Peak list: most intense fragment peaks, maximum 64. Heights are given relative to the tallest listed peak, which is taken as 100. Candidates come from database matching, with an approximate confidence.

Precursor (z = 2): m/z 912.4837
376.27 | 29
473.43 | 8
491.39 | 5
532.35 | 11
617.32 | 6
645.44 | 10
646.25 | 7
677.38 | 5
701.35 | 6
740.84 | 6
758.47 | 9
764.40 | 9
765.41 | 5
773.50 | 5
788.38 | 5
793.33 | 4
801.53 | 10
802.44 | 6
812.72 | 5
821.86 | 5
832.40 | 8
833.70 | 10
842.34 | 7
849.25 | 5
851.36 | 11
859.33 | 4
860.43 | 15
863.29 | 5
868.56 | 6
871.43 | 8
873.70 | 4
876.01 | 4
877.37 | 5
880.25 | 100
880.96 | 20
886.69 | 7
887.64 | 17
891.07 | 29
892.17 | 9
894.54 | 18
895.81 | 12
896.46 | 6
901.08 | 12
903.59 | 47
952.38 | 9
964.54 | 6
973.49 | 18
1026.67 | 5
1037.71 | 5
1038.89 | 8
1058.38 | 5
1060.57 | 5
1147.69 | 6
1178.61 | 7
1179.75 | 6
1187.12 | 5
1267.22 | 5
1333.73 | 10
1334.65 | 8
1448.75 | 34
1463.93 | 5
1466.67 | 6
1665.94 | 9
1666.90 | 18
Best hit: [TMT6plex]-MGNLSQLSSGEDK[TMT6plex] (prob. 0.99)
Mods: a TMT 6/10/11-plex tag on the N-terminus and a TMT 6/10/11-plex tag on K13; Formula: C70[13C]8H132N18[15N]2O27S; Precursor error: +1.5 ppm; Backbone bonds with an ion: 9 of 12; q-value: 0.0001; Source protein: Nuclear receptor coactivator 4 (NCOA4, Q13772); Position in protein: 546-558; Precursor neutral mass: 1822.953 Da; Order not shown by the fragments: G2-N3, S5-Q6, G10-E11
Fragment ions: y1 (376.27); y2-H2O (473.43); y2 (491.39); b3 (532.35); a4 (617.32); b4 (645.44); y4 (677.38); y5 (764.40); y5+i (765.41); a6 (832.40); b6-H2O (842.34); y6 (851.36); b6 (860.43); parent-H2O(2+) (903.59); y7 (964.54); b7 (973.49); b8 (1060.57); b9 (1147.69); b11 (1333.73); b11+i (1334.65); b12 (1448.75); y12 (1463.93)

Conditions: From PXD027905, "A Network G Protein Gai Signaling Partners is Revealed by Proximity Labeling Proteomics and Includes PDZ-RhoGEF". The specimen is from Homo sapiens. Proteins were digested with trypsin. Fragmentation: CID; instrument: Orbitrap Fusion. MS2 resolution: low (0.5 m/z tolerance).